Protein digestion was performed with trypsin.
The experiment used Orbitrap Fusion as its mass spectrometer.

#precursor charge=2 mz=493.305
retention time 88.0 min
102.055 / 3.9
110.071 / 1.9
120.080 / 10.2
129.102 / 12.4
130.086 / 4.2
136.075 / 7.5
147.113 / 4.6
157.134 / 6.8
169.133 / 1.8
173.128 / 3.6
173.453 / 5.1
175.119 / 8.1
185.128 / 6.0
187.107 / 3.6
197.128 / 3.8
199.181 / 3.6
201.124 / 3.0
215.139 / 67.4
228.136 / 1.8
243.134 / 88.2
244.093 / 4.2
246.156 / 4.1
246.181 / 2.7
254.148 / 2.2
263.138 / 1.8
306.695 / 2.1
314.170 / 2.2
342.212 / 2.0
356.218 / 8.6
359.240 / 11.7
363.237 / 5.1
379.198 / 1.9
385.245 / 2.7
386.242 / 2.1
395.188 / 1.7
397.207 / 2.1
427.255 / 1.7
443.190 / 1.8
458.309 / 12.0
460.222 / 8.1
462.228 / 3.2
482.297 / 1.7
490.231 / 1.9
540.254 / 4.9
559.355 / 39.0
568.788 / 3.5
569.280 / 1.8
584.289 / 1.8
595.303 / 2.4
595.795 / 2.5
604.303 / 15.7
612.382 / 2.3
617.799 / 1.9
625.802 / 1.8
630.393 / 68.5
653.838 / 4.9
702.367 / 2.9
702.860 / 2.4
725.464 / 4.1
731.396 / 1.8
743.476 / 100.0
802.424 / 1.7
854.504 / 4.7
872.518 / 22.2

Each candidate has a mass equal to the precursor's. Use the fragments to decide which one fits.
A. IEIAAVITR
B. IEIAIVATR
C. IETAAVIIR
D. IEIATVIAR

Option D.

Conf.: 0.99
Peak identities: 102.055 E immonium, 157.134 IA-CO internal, 173.128 TV-CO internal, 175.119 y1, 185.128 IA internal, 201.124 TV internal, 215.139 a2, 243.134 b2, 246.156 y2, 306.695 y6-H2O++, 314.170 EIA internal, 342.212 y3-NH3, 356.218 b3, 359.240 y3, 363.237 y7-H2O++, 385.245 IATV internal, 427.255 b4, 458.309 y4, 559.355 y5, 612.382 y6-H2O, 630.393 y6, 725.464 y7-H2O, 743.476 y7, 854.504 y8-H2O, 872.518 y8